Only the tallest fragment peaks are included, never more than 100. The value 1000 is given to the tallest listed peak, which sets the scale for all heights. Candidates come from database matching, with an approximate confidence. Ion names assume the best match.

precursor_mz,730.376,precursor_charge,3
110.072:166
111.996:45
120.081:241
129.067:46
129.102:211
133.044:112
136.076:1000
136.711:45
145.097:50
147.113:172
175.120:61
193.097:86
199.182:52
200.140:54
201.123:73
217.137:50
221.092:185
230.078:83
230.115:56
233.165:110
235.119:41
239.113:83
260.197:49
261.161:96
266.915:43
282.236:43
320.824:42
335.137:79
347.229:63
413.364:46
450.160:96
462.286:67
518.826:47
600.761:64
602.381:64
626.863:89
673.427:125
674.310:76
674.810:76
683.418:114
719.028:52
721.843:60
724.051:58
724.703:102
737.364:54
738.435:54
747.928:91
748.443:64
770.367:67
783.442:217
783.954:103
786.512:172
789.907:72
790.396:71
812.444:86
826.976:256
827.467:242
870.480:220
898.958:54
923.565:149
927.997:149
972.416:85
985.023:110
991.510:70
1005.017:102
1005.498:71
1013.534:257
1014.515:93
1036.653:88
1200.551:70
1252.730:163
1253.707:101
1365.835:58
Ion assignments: 147.11 is y1 +K, 260.20 is y2 +L, 347.23 is y3 +S, 602.38 is y6 +ALA, 673.43 is y7 +A, 786.51 is y8 +L, 923.57 is y9 +H, 462.29 is y9^2, 1036.65 is y10 +L, 518.83 is y10^2, 1252.73 is y12 +SE, 626.86 is y12^2, 1365.84 is y13 +L, 683.42 is y13^2, 747.93 is y14^2 +E, 783.44 is y15^2 +A, 826.98 is y16^2 +S, 870.48 is y17^2 +S, 928.00 is y18^2 +D, 985.02 is y19^2 +N, 1013.53 is y20^2 +G, 221.09 is b2 +YG, 335.14 is b3 +N, 450.16 is b4 +D, 129.10 is y1-H2O, 201.12 is y4-NH3^2, 1005.02 is y20-NH3^2, 193.10 is a2, 724.70 is prec-NH3^3, 230.08 is int. ND, 110.07 is H immonium, 136.08 is Y immonium
Interpretation: YGNDSSAELSELHLAALASLK
Est. probability: 99%
Modified residues: none; Formula: C95H153N25O34; Intensity explained: 62%; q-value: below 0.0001; Organism: Mus musculus

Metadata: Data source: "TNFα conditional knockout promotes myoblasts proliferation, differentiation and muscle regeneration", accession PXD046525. organism=Mus musculus. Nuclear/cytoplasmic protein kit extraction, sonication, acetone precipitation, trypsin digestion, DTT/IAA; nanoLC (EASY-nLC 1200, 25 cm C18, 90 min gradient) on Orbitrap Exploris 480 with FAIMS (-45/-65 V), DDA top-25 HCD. Sample details: material: primary myoblasts; genotype: floxed control (Tnf flox); time: 2 days differentiation; extract: cytoplasmic protein fraction. Enzyme used for proteolysis: trypsin. Instrument used: Orbitrap Exploris 480. Fragmentation used: HCD.